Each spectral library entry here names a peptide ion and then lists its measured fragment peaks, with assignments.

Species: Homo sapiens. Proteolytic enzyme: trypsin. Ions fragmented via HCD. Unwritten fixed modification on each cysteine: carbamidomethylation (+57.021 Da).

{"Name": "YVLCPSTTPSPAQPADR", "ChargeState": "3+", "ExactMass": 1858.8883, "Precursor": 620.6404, "MZ": [129.103, 130.087, 131.118, 136.076, 141.102, 147.113, 155.082, 157.097, 167.082, 169.098, 171.077, 171.113, 175.119, 183.149, 185.092, 201.123, 231.098, 235.144, 240.135, 241.083, 244.166, 259.093, 263.140, 268.130, 274.122, 297.157, 323.172, 343.210, 351.168, 369.179, 372.122, 376.225, 377.696, 407.208, 436.258, 441.212, 443.299, 458.237, 478.245, 536.256, 569.271, 582.248, 586.295, 591.332, 654.398, 657.334, 662.367, 679.417, 694.388, 749.398, 750.356, 751.329, 754.386, 767.461, 821.374, 841.418, 850.446, 865.322, 920.456, 922.440, 938.472, 981.491, 982.478, 1066.521], "ab": [43, 18, 11, 77, 21, 30, 12, 33, 16, 28, 15, 12, 78, 19, 34, 12, 23, 61, 14, 16, 26, 31, 46, 15, 19, 30, 20, 21, 11, 16, 11, 12, 20, 13, 27, 11, 13, 100, 27, 14, 13, 41, 30, 28, 15, 30, 28, 38, 11, 48, 17, 15, 98, 11, 46, 21, 37, 11, 20, 12, 67, 26, 14, 19], "ion": ["", "", "", "imm Y", "internal PA-CO", "", "", "internal PS-CO", "internal PS-H2O", "internal PA", "", "", "y1", "", "internal PS", "", "", "a2", "", "", "", "", "b2", "", "internal LC", "internal PAQ", "", "", "", "", "", "b3", "y7²⁺", "", "", "y4-NH3", "", "y4", "", "b4", "y5-NH3", "", "y5", "", "", "y6", "", "", "", "", "", "", "y7", "", "", "y8", "", "", "y9-H2O", "b8", "y9", "", "", ""]}
Estimated confidence: very high, 99%

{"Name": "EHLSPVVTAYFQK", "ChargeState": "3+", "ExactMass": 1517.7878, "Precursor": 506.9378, "MZ": [101.071, 102.055, 104.053, 110.072, 120.081, 129.103, 130.087, 136.076, 141.102, 143.118, 145.097, 147.113, 173.093, 173.129, 183.112, 186.124, 201.124, 204.134, 213.124, 221.104, 237.123, 240.136, 249.099, 250.636, 257.161, 258.145, 259.641, 267.109, 268.645, 273.638, 275.172, 276.134, 282.643, 283.144, 311.139, 336.156, 346.209, 362.183, 366.178, 380.193, 422.240, 449.215, 461.232, 463.230, 467.225, 546.267, 564.280, 574.321, 585.303, 631.342, 632.353, 635.356, 641.345, 645.317, 656.340, 659.355, 663.348, 726.391, 730.416, 757.389, 762.419, 772.385, 790.393, 856.460], "ab": [22, 14, 19, 52, 68, 55, 26, 100, 11, 14, 20, 42, 16, 17, 12, 34, 21, 11, 14, 12, 12, 11, 32, 17, 16, 38, 13, 40, 15, 15, 41, 16, 10, 24, 12, 20, 13, 12, 14, 42, 40, 42, 16, 10, 70, 24, 26, 10, 58, 52, 24, 12, 13, 17, 50, 22, 78, 10, 17, 76, 22, 10, 21, 25], "ion": ["imm Q", "a1", "", "imm H", "imm F", "y1-H2O", "y1-NH3", "imm Y", "", "", "internal TA-CO", "y1", "internal TA", "internal LS-CO", "internal LS-H2O", "", "internal LS", "", "", "", "", "", "b2-H2O", "", "y2-H2O", "y2-NH3", "", "b2", "", "b5-H2O²⁺", "y2", "internal FQ", "b5²⁺", "internal YF-CO", "internal YF", "internal TAY", "", "b3-H2O", "", "b3", "y3", "b4-H2O", "", "", "b4", "b5-H2O", "b5", "", "y4", "internal PVVTAY", "", "a6", "", "", "y5", "", "b6", "", "", "y6", "b7", "", "", "y7"]}
Estimated confidence: very high, 99%

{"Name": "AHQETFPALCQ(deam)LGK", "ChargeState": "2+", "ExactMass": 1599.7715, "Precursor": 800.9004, "MZ": [110.072, 120.082, 129.103, 136.077, 136.087, 147.114, 166.062, 175.121, 181.110, 192.078, 192.103, 204.137, 209.105, 227.104, 258.112, 263.141, 295.011, 317.221, 334.180, 337.165, 355.164, 404.588, 466.209, 503.297, 549.246, 567.256, 571.264, 590.303, 618.303, 662.853, 663.362, 673.409, 688.349, 694.859, 695.369, 695.859, 696.328, 714.325, 721.323, 751.288, 753.323, 765.379, 768.335, 768.829, 790.425, 791.402, 791.901, 792.397, 875.458, 885.464, 887.471, 921.398, 1034.547, 1106.532, 1123.592, 1135.588, 1153.659, 1244.641, 1264.639, 1284.582, 1374.674, 1375.658, 1392.697, 1531.757], "ab": [10, 9, 18, 12, 3, 4, 10, 3, 12, 25, 3, 16, 100, 8, 5, 9, 3, 10, 16, 32, 4, 3, 13, 4, 11, 10, 3, 8, 10, 8, 13, 4, 4, 4, 24, 22, 12, 15, 3, 4, 4, 13, 11, 11, 4, 4, 11, 13, 8, 4, 51, 13, 18, 7, 3, 15, 10, 3, 22, 4, 4, 23, 25, 3], "ion": ["imm H", "imm F", "y1-H2O", "", "", "y1", "", "", "a2", "", "", "y2", "b2", "", "internal QE", "", "", "y3", "", "b3", "", "", "b4", "", "b5-H2O", "b5", "internal PALCQ(deam)", "", "", "", "", "", "y12-NH3²⁺", "", "", "", "b6-H2O", "b6", "", "", "", "y13²⁺", "", "", "y7", "", "precursor-H2O²⁺", "precursor-NH3²⁺", "", "", "y8", "", "y9", "", "", "y10", "", "", "y11", "b11", "y12-H2O", "y12-NH3", "y12", ""]}
Estimated confidence: very high, 99%

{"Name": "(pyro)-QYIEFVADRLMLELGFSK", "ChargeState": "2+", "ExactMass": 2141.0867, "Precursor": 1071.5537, "MZ": [120.081, 129.103, 130.087, 136.076, 147.113, 216.135, 234.146, 243.135, 249.124, 277.118, 360.193, 381.214, 388.189, 390.203, 438.237, 454.145, 511.166, 517.231, 551.321, 597.340, 658.236, 664.300, 680.366, 690.373, 731.880, 732.385, 763.371, 793.445, 813.443, 829.430, 877.969, 924.488, 932.507, 935.012, 1062.548, 1075.562, 1105.535, 1193.680, 1218.633, 1219.621, 1225.507, 1308.713, 1309.689, 1349.664, 1362.722, 1379.741, 1435.745, 1462.740, 1478.811, 1479.829, 1563.806, 1565.798, 1591.793, 1625.888, 1626.862, 1676.875, 1704.878, 1761.887, 1880.964, 1881.991, 1908.980, 1909.949, 1995.991, 2015.003], "ab": [57, 36, 18, 17, 37, 19, 100, 27, 4, 11, 13, 39, 38, 10, 99, 6, 20, 64, 75, 26, 6, 35, 31, 5, 5, 9, 17, 24, 31, 5, 12, 9, 11, 5, 26, 5, 13, 21, 21, 14, 6, 6, 14, 38, 10, 27, 11, 36, 14, 16, 10, 10, 77, 11, 10, 9, 38, 36, 12, 15, 29, 38, 12, 13], "ion": ["imm F", "y1-H2O", "y1-NH3", "imm Y", "y1", "y2-H2O", "y2", "internal IE", "internal EF-CO", "internal EF", "a3", "y3", "b3", "internal IEF", "y4", "", "", "b4", "y5", "y10²⁺", "", "b5", "y6", "y12²⁺", "b12²⁺", "", "b6", "y7", "y14²⁺", "", "y15²⁺", "y8", "", "", "precursor-H2O²⁺", "", "b9", "y10", "b10", "", "", "y11", "", "b11", "y12-NH3", "y12", "", "b12", "y13", "", "", "", "b13", "y14", "", "a14", "b14", "b15", "a16", "", "b16", "", "b17", ""]}
Estimated confidence: very high, 99%